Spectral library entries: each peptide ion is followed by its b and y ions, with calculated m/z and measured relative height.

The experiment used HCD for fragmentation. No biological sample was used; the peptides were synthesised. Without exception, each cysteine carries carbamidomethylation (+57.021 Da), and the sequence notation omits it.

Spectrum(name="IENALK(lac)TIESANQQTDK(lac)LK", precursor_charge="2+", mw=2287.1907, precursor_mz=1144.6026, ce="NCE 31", masses=[147.113, 243.134, 260.197, 357.177, 428.214, 460.313, 541.298, 575.340, 586.314, 676.388, 741.414, 804.446, 842.462, 932.505, 1046.548, 1117.585, 1204.617, 1333.659, 1446.743, 1547.791, 1747.907], heights=[7, 9, 12, 60, 83, 17, 42, 24, 8, 7, 26, 23, 16, 4, 27, 16, 88, 59, 30, 100, 43], annotation=["y1", "b2", "y2", "b3", "b4", "y3", "b5", "y4", "b10 2+", "y5", "b6", "y6", "b7", "y7", "y8", "y9", "y10", "y11", "y12", "y13", "y14"])

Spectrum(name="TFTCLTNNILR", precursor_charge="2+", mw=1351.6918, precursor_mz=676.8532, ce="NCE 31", masses=[175.119, 249.123, 288.203, 350.171, 401.287, 502.271, 515.330, 552.795, 623.286, 626.329, 629.373, 730.421, 843.505, 952.419, 1003.535, 1104.583], heights=[75, 57, 30, 6, 8, 7, 16, 3, 21, 6, 30, 100, 42, 2, 54, 77], annotation=["y1", "b2", "y2", "b3", "y3", "y8 2+", "y4", "y9 2+", "b5", "y10 2+", "y5", "y6", "y7", "b8", "y8", "y9"])

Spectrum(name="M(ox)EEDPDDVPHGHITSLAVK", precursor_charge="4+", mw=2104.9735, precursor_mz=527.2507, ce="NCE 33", masses=[147.113, 159.113, 246.181, 277.085, 317.218, 354.873, 366.237, 387.224, 406.128, 420.247, 430.302, 434.766, 463.277, 496.932, 517.334, 521.155, 529.283, 531.806, 580.333, 618.208, 618.382, 629.867, 687.380, 688.265, 731.466, 733.234, 744.894, 793.420, 848.261, 868.525, 925.547, 947.330, 1062.605, 1159.658], heights=[60, 2, 22, 26, 13, 2, 2, 29, 17, 5, 7, 4, 10, 2, 24, 61, 51, 57, 100, 5, 43, 12, 13, 4, 13, 7, 22, 15, 27, 11, 36, 3, 8, 8], annotation=["y1", "y3 2+", "y2", "b2", "y3", "y10 3+", "y7 2+", "y11 3+", "b3", "y12 3+", "y4", "y8 2+", "y9 2+", "y14 3+", "y5", "b4", "y15 3+", "y10 2+", "y11 2+", "b5", "y6", "y12 2+", "y13 2+", "b12 2+", "y7", "b6", "y14 2+", "y15 2+", "b7", "y8", "y9", "b8", "y10", "y11"])

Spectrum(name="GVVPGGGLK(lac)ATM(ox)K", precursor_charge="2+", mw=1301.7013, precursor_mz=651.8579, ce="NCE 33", masses=[147.113, 157.097, 256.166, 353.218, 395.196, 475.752, 524.279, 524.283, 573.813, 950.498, 1047.550, 1146.619], heights=[3, 45, 7, 1, 1, 2, 25, 25, 2, 21, 100, 4], annotation=["y1", "b2", "b3", "b4", "y3", "y9 2+", "y10 2+", "b7", "y11 2+", "y9", "y10", "y11"])

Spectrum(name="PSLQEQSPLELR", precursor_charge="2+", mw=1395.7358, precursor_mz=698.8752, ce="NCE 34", masses=[175.119, 185.092, 288.203, 298.176, 417.246, 426.235, 530.330, 550.291, 555.277, 627.382, 683.336, 714.414, 770.368, 842.473, 971.516, 1099.574, 1109.547, 1212.658, 1299.690], heights=[29, 58, 37, 21, 8, 23, 3, 2, 12, 51, 5, 62, 5, 65, 100, 70, 2, 37, 50], annotation=["y1", "b2", "y2", "b3", "y3", "b4", "y4", "y9 2+", "b5", "y5", "b6", "y6", "b7", "y7", "y8", "y9", "b10", "y10", "y11"])

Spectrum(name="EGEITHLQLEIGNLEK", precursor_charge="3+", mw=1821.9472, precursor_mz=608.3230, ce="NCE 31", masses=[147.113, 187.071, 276.155, 337.198, 389.239, 503.282, 511.269, 522.290, 560.304, 575.791, 578.832, 647.362, 667.305, 673.388, 697.886, 754.428, 774.407, 802.430, 818.949, 847.460, 908.447, 915.515, 1021.531, 1043.573, 1150.574, 1156.657, 1293.716, 1507.848, 1547.806], heights=[39, 26, 34, 12, 19, 19, 1, 1, 91, 1, 1, 12, 8, 100, 23, 14, 3, 64, 10, 23, 5, 29, 5, 10, 1, 26, 1, 1, 1], annotation=["y1", "b2", "y2", "y6 2+", "y3", "y4", "b9 2+", "y9 2+", "y5", "b10 2+", "y10 2+", "y11 2+", "b6", "y6", "y12 2+", "y13 2+", "b14 2+", "y7", "y14 2+", "y15 2+", "b8", "y8", "b9", "y9", "b10", "y10", "y11", "y13", "b14"])

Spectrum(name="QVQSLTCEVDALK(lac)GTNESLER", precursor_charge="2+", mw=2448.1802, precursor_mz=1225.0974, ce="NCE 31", masses=[175.119, 228.134, 304.162, 356.193, 443.225, 504.278, 556.309, 633.320, 657.357, 747.363, 752.386, 848.411, 896.923, 905.432, 946.430, 1016.978, 1105.548, 1160.525, 1161.068, 1218.632, 1289.670, 1404.697, 1544.762], heights=[100, 83, 29, 60, 30, 48, 15, 43, 8, 28, 5, 14, 8, 92, 10, 21, 43, 9, 15, 16, 17, 58, 7], annotation=["y1", "b2", "y2", "b3", "b4", "y4", "b5", "y5", "b6", "y6", "y13 2+", "y7", "y15 2+", "y8", "b8", "b18 2+", "y9", "b10", "y20 2+", "y10", "y11", "y12", "b13"])

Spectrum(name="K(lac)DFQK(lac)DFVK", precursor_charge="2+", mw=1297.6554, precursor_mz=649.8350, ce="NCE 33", masses=[147.113, 246.181, 316.150, 393.250, 396.200, 463.219, 492.263, 508.277, 591.277, 708.393, 791.393, 836.451, 906.420, 983.520, 1053.489, 1098.547], heights=[46, 22, 91, 32, 1, 59, 5, 35, 35, 68, 7, 36, 13, 100, 4, 89], annotation=["y1", "y2", "b2", "y3", "b5 2+", "b3", "y7 2+", "y4", "b4", "y5", "b5", "y6", "b6", "y7", "b7", "y8"])

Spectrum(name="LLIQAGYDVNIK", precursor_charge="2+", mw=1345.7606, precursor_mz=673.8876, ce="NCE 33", masses=[147.113, 227.175, 260.197, 340.259, 374.240, 468.318, 473.308, 539.355, 588.335, 751.398, 808.420, 879.457, 1007.516, 1120.600, 1233.684], heights=[16, 100, 9, 7, 29, 3, 28, 2, 17, 10, 59, 91, 31, 27, 3], annotation=["y1", "b2", "y2", "b3", "y3", "b4", "y4", "b5", "y5", "y6", "y7", "y8", "y9", "y10", "y11"])

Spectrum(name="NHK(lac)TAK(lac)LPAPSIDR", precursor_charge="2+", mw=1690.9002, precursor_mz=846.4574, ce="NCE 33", masses=[175.119, 252.109, 290.146, 403.230, 452.225, 490.262, 553.273, 587.315, 624.310, 658.352, 720.906, 755.405, 789.436, 824.426, 868.489, 937.510, 1068.605, 1105.600, 1139.642, 1240.690, 1440.806], heights=[30, 89, 3, 2, 42, 3, 11, 24, 11, 6, 2, 100, 6, 21, 33, 12, 29, 1, 38, 76, 51], annotation=["y1", "b2", "y2", "y3", "b3", "y4", "b4", "y5", "b5", "y6", "y12 2+", "y7", "y13 2+", "b6", "y8", "b7", "y9", "b9", "y10", "y11", "y12"])

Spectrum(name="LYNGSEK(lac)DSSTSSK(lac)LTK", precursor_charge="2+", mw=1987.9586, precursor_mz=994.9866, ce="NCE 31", masses=[147.113, 248.160, 277.155, 361.245, 391.198, 448.219, 490.222, 535.251, 561.361, 648.393, 664.294, 671.294, 735.425, 836.472, 923.504, 979.437, 1010.536, 1125.563, 1153.501, 1325.679, 1341.580, 1454.722, 1541.754, 1598.776, 1712.818], heights=[5, 35, 53, 39, 15, 24, 5, 6, 9, 25, 14, 8, 29, 19, 83, 24, 60, 100, 2, 35, 3, 31, 7, 19, 3], annotation=["y1", "y2", "b2", "y3", "b3", "b4", "b8 2+", "b5", "y4", "y5", "b6", "b12 2+", "y6", "y7", "y8", "b8", "y9", "y10", "b10", "y11", "b12", "y12", "y13", "y14", "y15"])

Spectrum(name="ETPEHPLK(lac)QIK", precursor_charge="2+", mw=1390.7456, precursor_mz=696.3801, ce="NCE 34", masses=[147.113, 231.098, 260.197, 346.156, 388.255, 399.758, 457.193, 468.287, 532.809, 581.335, 588.372, 594.252, 631.859, 701.456, 798.508, 804.389, 935.567, 1004.505, 1064.610, 1132.563, 1161.663], heights=[15, 6, 7, 4, 6, 4, 2, 29, 1, 47, 9, 5, 8, 5, 100, 3, 17, 3, 5, 4, 19], annotation=["y1", "b2", "y2", "b6 2+", "y3", "y6 2+", "b4", "y7 2+", "y8 2+", "y9 2+", "y4", "b5", "y10 2+", "y5", "y6", "b7", "y7", "b8", "y8", "b9", "y9"])

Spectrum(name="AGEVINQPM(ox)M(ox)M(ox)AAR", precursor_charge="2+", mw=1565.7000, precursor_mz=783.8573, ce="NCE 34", masses=[129.066, 175.119, 258.108, 357.177, 470.261, 584.304, 605.773, 611.264, 655.307, 712.362, 1210.538, 1309.606, 1321.558], heights=[3, 47, 100, 10, 6, 26, 3, 3, 34, 3, 21, 60, 9], annotation=["b2", "y1", "b3", "b4", "b5", "b6", "y10 2+", "y5", "y11 2+", "b7", "y10", "y11", "b12"])

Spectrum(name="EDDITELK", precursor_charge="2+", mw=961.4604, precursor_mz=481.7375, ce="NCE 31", masses=[147.113, 245.077, 245.647, 260.197, 360.104, 389.239, 417.216, 490.287, 574.235, 603.371, 703.278, 718.398, 816.362, 833.425], heights=[51, 14, 1, 45, 5, 22, 1, 100, 1, 18, 2, 27, 3, 13], annotation=["y1", "b2", "y4 2+", "y2", "b3", "y3", "y7 2+", "y4", "b5", "y5", "b6", "y6", "b7", "y7"])